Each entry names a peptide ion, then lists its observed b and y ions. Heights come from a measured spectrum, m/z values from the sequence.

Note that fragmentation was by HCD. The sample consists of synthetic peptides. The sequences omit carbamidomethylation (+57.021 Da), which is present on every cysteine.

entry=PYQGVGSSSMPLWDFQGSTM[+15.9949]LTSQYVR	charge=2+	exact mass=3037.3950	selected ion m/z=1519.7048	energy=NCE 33
ProductMz Int. Annotation
175.119 39 y(1)
261.123 45 b(2)
274.187 14 y(2)
389.182 100 b(3)
437.251 20 y(3)
446.203 59 b(4)
545.272 25 b(5)
565.309 12 y(4)
602.293 8 b(6)
652.341 35 y(5)
689.325 9 b(7)
753.389 44 y(6)
863.389 12 b(9)
866.473 31 y(7)
1114.556 9 y(9)
1258.610 21 y(11)
1386.668 9 y(12)
1533.737 9 y(13)
1648.764 11 y(14)

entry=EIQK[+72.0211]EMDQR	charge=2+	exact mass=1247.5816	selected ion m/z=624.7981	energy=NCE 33
ProductMz Int. Annotation
175.119 21 y(1)
243.134 13 b(2)
303.178 100 y(2)
371.193 4 b(3)
418.204 19 y(3)
439.705 4 y(6)^2
503.735 8 y(7)^2
549.245 36 y(4)
560.277 5 y(8)^2
571.309 2 b(4)
678.288 76 y(5)
878.404 79 y(6)
1006.462 44 y(7)
1119.546 2 y(8)

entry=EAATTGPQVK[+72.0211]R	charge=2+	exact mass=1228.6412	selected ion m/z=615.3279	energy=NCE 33
ProductMz Int. Annotation
175.119 26 y(1)
201.087 22 b(2)
272.124 9 b(3)
350.211 19 y(5)^2
373.172 4 b(4)
375.235 15 y(2)
378.722 11 y(6)^2
429.246 8 y(7)^2
474.303 10 y(3)
479.769 1 y(8)^2
602.362 5 y(4)
699.415 55 y(5)
756.436 100 y(6)
857.484 74 y(7)
958.532 41 y(8)
1029.569 22 y(9)
1100.606 1 y(10)

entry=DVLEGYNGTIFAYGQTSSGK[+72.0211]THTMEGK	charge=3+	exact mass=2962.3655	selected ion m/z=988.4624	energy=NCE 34
ProductMz Int. Annotation
147.113 17 y(1)
204.134 10 y(2)
215.103 100 b(2)
328.187 21 b(3)
333.177 9 y(3)
457.229 6 b(4)
464.217 11 y(4)
565.265 16 y(5)
668.314 7 y(12)^2
702.324 22 y(6)
760.854 10 y(14)^2
803.372 22 y(7)
951.439 14 y(17)^2
1060.509 11 y(9)
1147.541 14 y(10)
1234.573 22 y(11)
1335.621 25 y(12)
1520.701 38 y(14)
1683.764 20 y(15)
1754.801 9 y(16)

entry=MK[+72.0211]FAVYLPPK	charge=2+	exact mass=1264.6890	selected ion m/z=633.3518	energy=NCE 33
ProductMz Int. Annotation
147.113 6 y(1)
244.166 22 y(2)
332.164 24 b(2)
341.218 100 y(3)
454.302 5 y(4)
479.232 8 b(3)
550.269 4 b(4)
617.366 3 y(5)
649.338 4 b(5)
716.434 3 y(6)
787.471 12 y(7)
812.401 2 b(6)
925.485 2 b(7)
934.540 22 y(8)
1134.656 3 y(9)

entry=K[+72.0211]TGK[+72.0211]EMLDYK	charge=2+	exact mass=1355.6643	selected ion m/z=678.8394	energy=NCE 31
ProductMz Int. Annotation
147.113 42 y(1)
302.171 41 b(2)
310.176 88 y(2)
344.679 1 b(5)^2
359.193 14 b(3)
425.203 32 y(3)
466.742 1 b(7)^2
499.747 2 y(7)^2
538.287 23 y(4)
559.309 10 b(4)
578.781 1 y(9)^2
669.328 33 y(5)
688.351 9 b(5)
798.370 32 y(6)
819.392 7 b(6)
932.476 2 b(7)
998.486 11 y(7)
1047.503 8 b(8)
1055.508 100 y(8)
1156.555 46 y(9)

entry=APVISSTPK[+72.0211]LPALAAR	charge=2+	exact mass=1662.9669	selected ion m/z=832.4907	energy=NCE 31
ProductMz Int. Annotation
169.097 54 b(2)
175.119 57 y(1)
246.156 7 y(2)
268.166 71 b(3)
317.193 6 y(3)
381.250 15 b(4)
456.287 3 y(8)^2
468.282 16 b(5)
504.814 10 y(9)^2
555.338 3 y(10)^2
598.367 33 y(6)
642.370 2 y(12)^2
656.361 3 b(7)
674.398 3 b(13)^2
711.451 9 y(7)
748.446 5 y(14)^2
753.414 4 b(8)
796.972 1 y(15)^2
1008.620 100 y(9)
1109.668 24 y(10)
1163.667 1 b(11)
1196.700 19 y(11)
1283.732 37 y(12)
1396.816 19 y(13)
1495.884 1 y(14)

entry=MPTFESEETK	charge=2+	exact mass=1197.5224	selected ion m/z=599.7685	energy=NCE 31
ProductMz Int. Annotation
147.113 40 y(1)
229.101 25 b(2)
248.160 68 y(2)
330.148 22 b(3)
377.203 6 y(3)
435.198 7 y(7)^2
477.217 5 b(4)
506.246 10 y(4)
534.248 100 y(9)^2
593.278 34 y(5)
606.259 1 b(5)
693.291 2 b(6)
722.320 43 y(6)
822.334 1 b(7)
869.389 64 y(7)
951.376 2 b(8)
970.436 69 y(8)
1052.424 1 b(9)
1067.489 56 y(9)

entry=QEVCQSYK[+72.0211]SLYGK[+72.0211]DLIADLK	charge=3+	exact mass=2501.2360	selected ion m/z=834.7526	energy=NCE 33
ProductMz Int. Annotation
147.113 39 y(1)
258.108 23 b(2)
260.197 61 y(2)
357.177 21 b(3)
375.224 27 y(3)
446.261 56 y(4)
494.290 5 y(8)^2
559.345 25 y(5)
672.429 24 y(6)
787.456 53 y(7)
987.572 21 y(8)
1044.594 100 y(9)
1207.657 83 y(10)
1320.741 13 y(11)
1407.773 30 y(12)

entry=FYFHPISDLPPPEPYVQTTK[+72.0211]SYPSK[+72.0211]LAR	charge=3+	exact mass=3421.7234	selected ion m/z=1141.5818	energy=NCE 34
ProductMz Int. Annotation
175.119 58 y(1)
246.156 23 y(2)
298.137 20 b(4)^2
458.207 14 b(3)
595.266 38 b(4)
743.441 92 y(6)
906.504 37 y(7)
993.536 100 y(8)
1007.462 48 b(8)
1103.573 27 y(18)^2
1120.546 81 b(9)
1193.652 39 y(9)
1217.599 25 b(10)
1294.700 45 y(10)
1395.748 29 y(11)
1523.806 46 y(12)
1540.747 29 b(13)
1622.875 24 y(13)